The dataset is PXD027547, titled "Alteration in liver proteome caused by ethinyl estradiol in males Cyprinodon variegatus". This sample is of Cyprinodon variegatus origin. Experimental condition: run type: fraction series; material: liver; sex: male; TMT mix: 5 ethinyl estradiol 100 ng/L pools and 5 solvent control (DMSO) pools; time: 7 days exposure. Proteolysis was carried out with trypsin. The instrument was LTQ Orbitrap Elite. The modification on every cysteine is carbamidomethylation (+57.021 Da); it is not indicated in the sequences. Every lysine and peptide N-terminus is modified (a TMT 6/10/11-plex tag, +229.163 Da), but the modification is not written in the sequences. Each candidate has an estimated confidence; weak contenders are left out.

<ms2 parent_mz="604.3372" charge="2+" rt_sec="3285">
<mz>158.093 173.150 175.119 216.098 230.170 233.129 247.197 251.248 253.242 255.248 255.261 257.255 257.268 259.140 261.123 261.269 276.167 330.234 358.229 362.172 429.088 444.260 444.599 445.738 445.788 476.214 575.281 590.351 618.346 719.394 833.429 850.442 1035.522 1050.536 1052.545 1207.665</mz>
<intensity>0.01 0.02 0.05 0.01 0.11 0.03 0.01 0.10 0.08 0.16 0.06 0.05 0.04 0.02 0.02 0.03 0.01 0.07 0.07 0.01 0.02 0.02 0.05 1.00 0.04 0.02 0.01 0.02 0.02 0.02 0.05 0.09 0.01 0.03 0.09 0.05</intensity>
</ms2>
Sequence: QPYTNVTR
Match probability: 99%
Could also be: none found
Chemical formula: C50[13C]4H87N14[15N]O16; Theoretical neutral mass: 1206.6560 Da; Mass error: +3.2 ppm; Matched intensity: 24%; Backbone bonds with an ion: 6 of 7; Protein match: Eukaryotic translation elongation factor 1 gamma (A0A3Q2GQB4); Location: 160-167; Protein's organism: Cyprinodon variegatus; Neutral mass: 1206.660 Da; Order not fixed by the main ion series: P2-Y3
Peak assignments: 175.12 is y1+, 276.17 is y2+, 850.44 is y7+, 358.23 is b1+, 618.35 is b3+, 719.39 is b4+, 833.43 is b5+, 158.09 is y1-NH3+, 259.14 is y2-NH3+, 330.23 is a1+, 590.35 is a3+, 1207.67 is precursor+, 230.17 is cleaved tag